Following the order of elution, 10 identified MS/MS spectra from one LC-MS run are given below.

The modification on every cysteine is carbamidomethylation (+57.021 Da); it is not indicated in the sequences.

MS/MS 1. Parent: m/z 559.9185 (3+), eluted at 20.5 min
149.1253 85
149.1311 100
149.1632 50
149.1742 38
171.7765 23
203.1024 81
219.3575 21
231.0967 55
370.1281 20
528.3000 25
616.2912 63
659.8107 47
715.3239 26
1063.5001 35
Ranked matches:
1. TEESPASDEAGEKEAK (confidence 0.90)
Peak assignments: 1063.5001 is y10; 616.2912 is y12 2+; 659.8107 is y13 2+; 231.0967 is b2; 715.3239 is y14-H2O 2+; 203.1024 is a2

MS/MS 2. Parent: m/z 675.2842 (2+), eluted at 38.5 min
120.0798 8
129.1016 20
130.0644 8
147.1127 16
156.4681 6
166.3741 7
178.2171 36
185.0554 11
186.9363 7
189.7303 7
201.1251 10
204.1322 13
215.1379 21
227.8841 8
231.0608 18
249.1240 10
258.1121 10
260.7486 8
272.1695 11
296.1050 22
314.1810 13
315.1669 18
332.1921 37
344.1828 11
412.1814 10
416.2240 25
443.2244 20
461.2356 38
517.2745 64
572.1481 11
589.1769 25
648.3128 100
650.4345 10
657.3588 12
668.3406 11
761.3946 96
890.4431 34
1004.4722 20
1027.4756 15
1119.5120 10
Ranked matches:
1. DDDNELMTSGPR (confidence 0.99)
Peak assignments: 272.1695 is y2; 416.2240 is y4; 517.2745 is y5; 648.3128 is y6; 761.3946 is y7; 890.4431 is y8; 1004.4722 is y9; 1119.5120 is y10; 231.0608 is b2; 589.1769 is b5; 572.1481 is b5-NH3

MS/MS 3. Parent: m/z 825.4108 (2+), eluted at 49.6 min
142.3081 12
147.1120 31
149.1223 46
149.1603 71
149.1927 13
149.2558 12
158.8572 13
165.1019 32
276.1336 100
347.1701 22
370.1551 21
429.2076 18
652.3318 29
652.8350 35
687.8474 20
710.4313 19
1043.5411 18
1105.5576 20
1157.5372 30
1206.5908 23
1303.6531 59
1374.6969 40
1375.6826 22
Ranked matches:
1. FQAPTGEEKESWIK (confidence 0.90)
Peak assignments: 147.1120 is y1; 1105.5576 is y9; 1206.5908 is y10; 1303.6531 is y11; 652.3318 is y11 2+; 1374.6969 is y12; 687.8474 is y12 2+; 276.1336 is b2; 347.1701 is b3; 652.8350 is y11 2+ 13C

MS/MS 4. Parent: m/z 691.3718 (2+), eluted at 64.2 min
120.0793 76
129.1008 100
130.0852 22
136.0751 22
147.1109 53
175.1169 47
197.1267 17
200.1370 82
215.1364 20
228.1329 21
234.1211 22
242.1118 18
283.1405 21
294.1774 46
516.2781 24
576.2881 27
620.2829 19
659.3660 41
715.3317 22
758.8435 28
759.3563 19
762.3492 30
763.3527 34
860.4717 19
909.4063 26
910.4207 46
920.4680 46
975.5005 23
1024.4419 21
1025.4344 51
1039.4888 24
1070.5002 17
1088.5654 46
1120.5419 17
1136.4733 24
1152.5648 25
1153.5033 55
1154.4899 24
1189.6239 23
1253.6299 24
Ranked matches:
1. KTIDM(ox)LQIEFK (confidence 0.90)
Peak assignments: 147.1109 is y1; 294.1774 is y2; 1253.6299 is y10; 1088.5654 is b9; 129.1008 is y1-H2O; 130.0852 is y1-NH3; 120.0793 is Imm-F

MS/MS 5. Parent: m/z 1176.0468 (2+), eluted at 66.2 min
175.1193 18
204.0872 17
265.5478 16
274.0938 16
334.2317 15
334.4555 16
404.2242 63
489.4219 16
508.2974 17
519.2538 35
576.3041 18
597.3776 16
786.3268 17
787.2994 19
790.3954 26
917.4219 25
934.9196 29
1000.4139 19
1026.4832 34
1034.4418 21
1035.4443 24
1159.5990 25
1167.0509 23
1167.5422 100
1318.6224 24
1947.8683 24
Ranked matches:
1. GLEYLYLNVHDEDRDDQTR (confidence 0.90)
Peak assignments: 175.1193 is y1; 404.2242 is y3; 519.2538 is y4; 790.3954 is y6; 1034.4418 is y8; 1026.4832 is y16 2+; 576.3041 is b5; 1947.8683 is b16; 1167.0509 is prec-H2O 2+; 1167.5422 is prec-NH3 2+; 1035.4443 is y8 13C

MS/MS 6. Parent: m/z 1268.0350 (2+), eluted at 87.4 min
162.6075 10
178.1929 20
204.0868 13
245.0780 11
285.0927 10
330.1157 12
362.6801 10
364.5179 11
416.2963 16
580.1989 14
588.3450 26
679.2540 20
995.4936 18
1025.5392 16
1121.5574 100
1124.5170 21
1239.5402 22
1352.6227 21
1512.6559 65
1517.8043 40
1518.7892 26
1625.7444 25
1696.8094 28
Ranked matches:
1. GDEYDVCAICLDEYEDGDKLR (confidence 0.99)
Peak assignments: 416.2963 is y3; 588.3450 is y5; 1124.5170 is y9; 1239.5402 is y10; 1352.6227 is y11; 1512.6559 is y12; 1625.7444 is y13; 679.2540 is b6; 245.0780 is DE internal

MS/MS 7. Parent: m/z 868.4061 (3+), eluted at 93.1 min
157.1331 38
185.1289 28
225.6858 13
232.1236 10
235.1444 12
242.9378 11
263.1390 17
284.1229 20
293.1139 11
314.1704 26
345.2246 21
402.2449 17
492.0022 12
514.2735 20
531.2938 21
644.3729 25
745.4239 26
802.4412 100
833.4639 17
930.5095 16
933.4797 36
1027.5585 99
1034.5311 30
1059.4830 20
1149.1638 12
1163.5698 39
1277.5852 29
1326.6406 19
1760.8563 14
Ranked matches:
1. AIEIDNKCDFAYETMGTIEVQR (confidence 0.99)
Peak assignments: 402.2449 is y3; 531.2938 is y4; 644.3729 is y5; 745.4239 is y6; 802.4412 is y7; 933.4797 is y8; 1034.5311 is y9; 1163.5698 is y10; 1326.6406 is y11; 185.1289 is b2; 314.1704 is b3; 1059.4830 is b9; 1277.5852 is b11; 157.1331 is a2; 293.1139 is YE internal

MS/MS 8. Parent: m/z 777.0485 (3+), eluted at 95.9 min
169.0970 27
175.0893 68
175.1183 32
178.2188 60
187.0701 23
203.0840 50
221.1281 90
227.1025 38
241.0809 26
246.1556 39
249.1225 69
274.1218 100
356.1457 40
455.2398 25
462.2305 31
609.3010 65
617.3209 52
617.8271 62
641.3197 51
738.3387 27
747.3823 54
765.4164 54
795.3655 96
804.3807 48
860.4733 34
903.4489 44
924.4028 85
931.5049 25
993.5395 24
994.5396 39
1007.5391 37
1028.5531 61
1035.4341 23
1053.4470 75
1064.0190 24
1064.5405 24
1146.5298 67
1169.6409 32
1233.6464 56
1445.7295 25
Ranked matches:
1. MAALASMAHGMAASPAILEETQK (confidence 0.90)
Peak assignments: 747.3823 is y6; 860.4733 is y7; 931.5049 is y8; 1028.5531 is y9; 1445.7295 is y14; 1064.0190 is y21 2+; 203.0840 is b2; 274.1218 is b3; 175.0893 is a2
Likely co-fragmented peptide: AFVHWYVGEGMEEGEFSEAR [z=3] - 175.1183 is y1; 246.1556 is y2; 455.2398 is b4; 462.2305 is y4; 609.3010 is y5; 641.3197 is b5; 738.3387 is y6; 804.3807 is b6; 903.4489 is b7; 924.4028 is y8; 1053.4470 is y9; 1146.5298 is b10

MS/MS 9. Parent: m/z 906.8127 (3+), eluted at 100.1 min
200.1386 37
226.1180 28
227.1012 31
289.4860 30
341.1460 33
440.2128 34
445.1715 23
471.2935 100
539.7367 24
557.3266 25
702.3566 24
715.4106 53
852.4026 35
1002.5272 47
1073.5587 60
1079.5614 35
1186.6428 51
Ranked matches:
1. NIVHCDLKPENVLLASAEPFPQVK (confidence 0.90)
Peak assignments: 471.2935 is y4; 715.4106 is y6; 1002.5272 is y9; 1073.5587 is y10; 1186.6428 is y11; 852.4026 is b7; 200.1386 is a2; 226.1180 is PQ internal; 227.1012 is PE internal; 341.1460 is PEN internal; 440.2128 is PENV internal

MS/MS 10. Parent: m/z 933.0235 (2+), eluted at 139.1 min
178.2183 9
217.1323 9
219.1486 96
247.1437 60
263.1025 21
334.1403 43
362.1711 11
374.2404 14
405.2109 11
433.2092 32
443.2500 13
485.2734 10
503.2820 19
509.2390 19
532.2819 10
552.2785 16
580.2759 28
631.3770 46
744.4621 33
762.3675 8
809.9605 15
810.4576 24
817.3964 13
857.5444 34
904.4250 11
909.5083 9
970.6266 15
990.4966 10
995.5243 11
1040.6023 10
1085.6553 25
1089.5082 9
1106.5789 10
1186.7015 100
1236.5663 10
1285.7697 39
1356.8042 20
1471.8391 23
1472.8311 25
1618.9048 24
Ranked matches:
1. FVFDAVTDIIIKENLK (confidence 0.99)
Peak assignments: 374.2404 is y3; 503.2820 is y4; 631.3770 is y5; 744.4621 is y6; 857.5444 is y7; 970.6266 is y8; 1085.6553 is y9; 1186.7015 is y10; 1285.7697 is y11; 1356.8042 is y12; 1471.8391 is y13; 1618.9048 is y14; 809.9605 is y14 2+; 247.1437 is b2; 509.2390 is b4; 580.2759 is b5; 485.2734 is y4-H2O; 990.4966 is b9-H2O; 219.1486 is a2; 552.2785 is a5; 263.1025 is FD internal; 334.1403 is FDA internal; 362.1711 is VFD internal; 433.2092 is VFDA internal; 443.2500 is TDII internal; 810.4576 is y14 2+ 13C; 1472.8311 is y13 13C
Likely co-fragmented peptide: SGPFGQIFRPDNFVFGQSGAGNNWAK [z=3] - 817.3964 is y8; 904.4250 is y9; 1089.5082 is y11; 1236.5663 is y12

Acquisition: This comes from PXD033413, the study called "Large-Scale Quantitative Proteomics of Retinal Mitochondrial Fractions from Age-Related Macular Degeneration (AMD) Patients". The sample is from Homo sapiens. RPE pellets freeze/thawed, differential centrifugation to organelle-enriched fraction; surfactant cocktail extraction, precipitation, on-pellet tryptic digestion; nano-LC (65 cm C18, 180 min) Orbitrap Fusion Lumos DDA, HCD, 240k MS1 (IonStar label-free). Experimental condition: material: retinal pigment epithelium, organelle-enriched fraction; clinical group: early AMD (Minnesota Grading System stage 2). The protease here was trypsin. Mass spectrometer used: Orbitrap Fusion Lumos.